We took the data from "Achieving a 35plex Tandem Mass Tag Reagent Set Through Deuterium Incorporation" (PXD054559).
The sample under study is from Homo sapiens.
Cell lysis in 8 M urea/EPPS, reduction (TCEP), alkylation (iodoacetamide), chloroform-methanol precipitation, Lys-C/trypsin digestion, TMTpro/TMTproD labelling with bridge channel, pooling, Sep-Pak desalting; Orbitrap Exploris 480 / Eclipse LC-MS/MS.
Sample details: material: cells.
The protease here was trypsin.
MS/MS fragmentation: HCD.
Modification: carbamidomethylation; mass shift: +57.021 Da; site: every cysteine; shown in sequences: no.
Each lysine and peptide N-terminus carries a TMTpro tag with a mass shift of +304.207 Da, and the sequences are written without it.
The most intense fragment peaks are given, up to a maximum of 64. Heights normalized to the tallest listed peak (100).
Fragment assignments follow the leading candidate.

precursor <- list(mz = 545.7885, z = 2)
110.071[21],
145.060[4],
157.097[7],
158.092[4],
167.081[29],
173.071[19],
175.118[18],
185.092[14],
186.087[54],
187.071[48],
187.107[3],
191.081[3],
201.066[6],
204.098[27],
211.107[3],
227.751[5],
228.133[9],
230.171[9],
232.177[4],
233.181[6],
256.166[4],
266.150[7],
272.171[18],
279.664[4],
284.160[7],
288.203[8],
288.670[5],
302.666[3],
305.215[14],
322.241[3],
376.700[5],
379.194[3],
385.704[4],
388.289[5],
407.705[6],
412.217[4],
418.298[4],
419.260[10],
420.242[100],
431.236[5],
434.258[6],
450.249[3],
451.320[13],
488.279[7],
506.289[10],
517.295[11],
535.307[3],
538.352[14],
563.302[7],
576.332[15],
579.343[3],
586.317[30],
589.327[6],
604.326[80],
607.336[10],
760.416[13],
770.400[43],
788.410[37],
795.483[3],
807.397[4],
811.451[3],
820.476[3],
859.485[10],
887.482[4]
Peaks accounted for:
204.098,y2 +QG
420.242,b1 +D
517.295,b2 +P
604.326,b3 +S
788.410,b5 +PS
887.482,b6 +V
186.087,y2-H2O
187.071,y2-NH3
586.317,b3-H2O
770.400,b5-H2O
576.332,a3
760.416,a5
859.485,a6
157.097,internal-PS-CO
167.081,internal-PS-H2O
185.092,internal-PS
187.107,internal-SV
228.133,internal-VQ
266.150,internal-PSV-H2O
284.160,internal-PSV
412.217,internal-PSVQ
305.215,tag ion
Match: DPSPSVQG [probable, 95%]
Chemical formula: C40[13C]7H76N10[15N]2O17
Precursor mass error: -0.2 ppm
Intensity explained: 66%
Bond coverage: 5 of 7
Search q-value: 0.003
Measured neutral mass: 1089.562 Da
Order not fixed by the main ion series: P4-S5, Q7-G8